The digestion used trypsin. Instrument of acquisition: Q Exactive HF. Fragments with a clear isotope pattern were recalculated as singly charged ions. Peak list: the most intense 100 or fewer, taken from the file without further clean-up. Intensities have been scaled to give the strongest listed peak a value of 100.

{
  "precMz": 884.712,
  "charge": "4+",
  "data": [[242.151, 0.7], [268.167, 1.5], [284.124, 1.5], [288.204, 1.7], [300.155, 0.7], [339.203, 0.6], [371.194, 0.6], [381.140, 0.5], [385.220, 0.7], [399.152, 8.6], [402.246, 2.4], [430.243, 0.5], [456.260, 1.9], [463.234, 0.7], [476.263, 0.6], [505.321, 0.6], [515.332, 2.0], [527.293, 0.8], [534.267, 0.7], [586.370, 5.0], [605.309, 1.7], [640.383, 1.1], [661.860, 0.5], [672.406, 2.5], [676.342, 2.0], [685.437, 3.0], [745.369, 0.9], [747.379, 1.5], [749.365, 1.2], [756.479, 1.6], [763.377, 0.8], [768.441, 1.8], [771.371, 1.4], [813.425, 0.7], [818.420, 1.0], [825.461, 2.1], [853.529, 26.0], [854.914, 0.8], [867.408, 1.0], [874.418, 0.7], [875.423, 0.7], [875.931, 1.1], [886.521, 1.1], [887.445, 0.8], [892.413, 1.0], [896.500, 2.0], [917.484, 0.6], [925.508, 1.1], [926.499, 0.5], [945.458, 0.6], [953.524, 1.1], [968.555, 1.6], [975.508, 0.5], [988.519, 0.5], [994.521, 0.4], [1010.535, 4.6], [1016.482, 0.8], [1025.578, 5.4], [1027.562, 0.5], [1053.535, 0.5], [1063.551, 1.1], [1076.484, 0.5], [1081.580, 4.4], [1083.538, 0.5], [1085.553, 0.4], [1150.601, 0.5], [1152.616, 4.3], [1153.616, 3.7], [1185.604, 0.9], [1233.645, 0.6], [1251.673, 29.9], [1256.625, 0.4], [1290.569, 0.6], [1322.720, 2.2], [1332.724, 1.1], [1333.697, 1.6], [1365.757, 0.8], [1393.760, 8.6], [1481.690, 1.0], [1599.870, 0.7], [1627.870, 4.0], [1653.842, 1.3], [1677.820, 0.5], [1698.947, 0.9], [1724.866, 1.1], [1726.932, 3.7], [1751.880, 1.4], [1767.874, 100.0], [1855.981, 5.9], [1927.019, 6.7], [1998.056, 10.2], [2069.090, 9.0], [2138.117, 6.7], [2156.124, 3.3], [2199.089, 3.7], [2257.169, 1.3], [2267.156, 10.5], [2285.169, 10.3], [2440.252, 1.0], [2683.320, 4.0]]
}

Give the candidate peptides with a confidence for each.
RALDALQGAGGAAVAAPHVEAAASEPEGDPAVALGAVR (very strong, 99%)

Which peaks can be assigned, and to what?
- 1251.673: b(14)
- 853.529: y(9)
- 2267.156: b(25)-H2O
- 2285.169: b(25)
- 1998.056: b(22)
- 2069.090: b(23)
- 1393.760: b(16)
- 399.152: int PEGD
- 1927.019: b(21)
- 2138.117: b(24)-H2O
- 1855.981: b(20)
- 1025.578: y(11)
- 586.370: y(6)
- 1010.535: b(11)
- 1081.580: b(12)
- 1152.616: b(13)
- 2683.320: b(29)
- 1627.870: b(18)
- 1153.616: b(13) M+1
- 1726.932: b(19)
- 2156.124: b(24)
- 685.437: y(7)
- 402.246: y(4)
- 1322.720: b(15)
- 825.461: b(8)
- 515.332: y(5)
- 896.500: b(9)
- 456.260: b(4)
- 768.441: b(7)
- 605.309: int PHVEAA
- 756.479: y(8)
- 968.555: y(10)
- 284.124: int PEG
- 268.167: int PAV
- 2257.169: a(25)
- 953.524: b(10)
- 640.383: b(6)
- 1698.947: a(19)
- 1365.757: a(16)
- 527.293: b(5)
- 534.267: int PHVEA
- 1599.870: a(18)
- 385.220: y(4)-NH3
- 463.234: int PHVE
- 300.155: int ALD
- 242.151: int LQ
- 371.194: int ALDA
- 476.263: y(10)-NH3^2+
- 339.203: int VAAP
- 661.860: b(15)^2+

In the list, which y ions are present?
y4, y5, y6, y7, y8, y9, y10 and y11.

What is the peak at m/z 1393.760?
The ion b(16) accounts for m/z 1393.760: the first 16 residues (RALDALQGAGGAAVAA), charge 1+.